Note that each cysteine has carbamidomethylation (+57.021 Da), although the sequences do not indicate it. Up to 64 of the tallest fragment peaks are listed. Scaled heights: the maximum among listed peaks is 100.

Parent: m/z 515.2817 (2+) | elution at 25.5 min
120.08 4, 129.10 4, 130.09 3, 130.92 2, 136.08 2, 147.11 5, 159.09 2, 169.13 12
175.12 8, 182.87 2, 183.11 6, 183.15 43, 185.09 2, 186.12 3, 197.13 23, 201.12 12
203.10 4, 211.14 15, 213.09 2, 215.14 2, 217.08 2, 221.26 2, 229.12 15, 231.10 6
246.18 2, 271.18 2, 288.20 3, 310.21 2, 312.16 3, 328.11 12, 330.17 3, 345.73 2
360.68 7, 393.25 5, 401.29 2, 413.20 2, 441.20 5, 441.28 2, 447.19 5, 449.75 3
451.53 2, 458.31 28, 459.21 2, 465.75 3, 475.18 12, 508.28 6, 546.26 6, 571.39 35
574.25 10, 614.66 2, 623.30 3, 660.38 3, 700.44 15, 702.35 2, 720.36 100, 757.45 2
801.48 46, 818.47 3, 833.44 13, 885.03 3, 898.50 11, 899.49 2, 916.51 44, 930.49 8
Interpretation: VPIPDDFVK
Probability correct: 0.90
Modified residues: none; Monoisotopic mass: 1028.5542 Da; Error: -5.2 ppm; From protein: Deoxyhypusine synthase (DYS1, P38791); Organism: Saccharomyces cerevisiae; Cleavage: one end was not made by the enzyme
Explained peaks: y1 = 147.11; y2 = 246.18; y3 = 393.25; y4 = 508.28; y5 = 623.30; y5^2 = 312.16; y6 = 720.36; y6^2 = 360.68; y7 = 833.44; y8 = 930.49; y8^2 = 465.75; b2 = 197.13; b3 = 310.21; y1-H2O = 129.10; y1-NH3 = 130.09; y6-H2O = 702.35; a2 = 169.13; int PDD = 328.11; int IPDD = 441.20; int PDDF = 475.18; int PDDFV = 574.25; immonium F = 120.08

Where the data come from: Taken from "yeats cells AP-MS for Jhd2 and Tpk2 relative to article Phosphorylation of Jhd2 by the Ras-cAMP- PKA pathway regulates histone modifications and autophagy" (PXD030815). The sample was taken from Saccharomyces cerevisiae. Recorded for this sample: material: affinity-purified protein complexes from cell lysate; medium: YPD rich medium; time: grown to OD600 1.0; extract: anti-FLAG or IgG bead affinity purification, on-bead trypsin digest. Cleavage enzyme: trypsin. The instrument in this experiment was Q Exactive HF; ions were fragmented by HCD.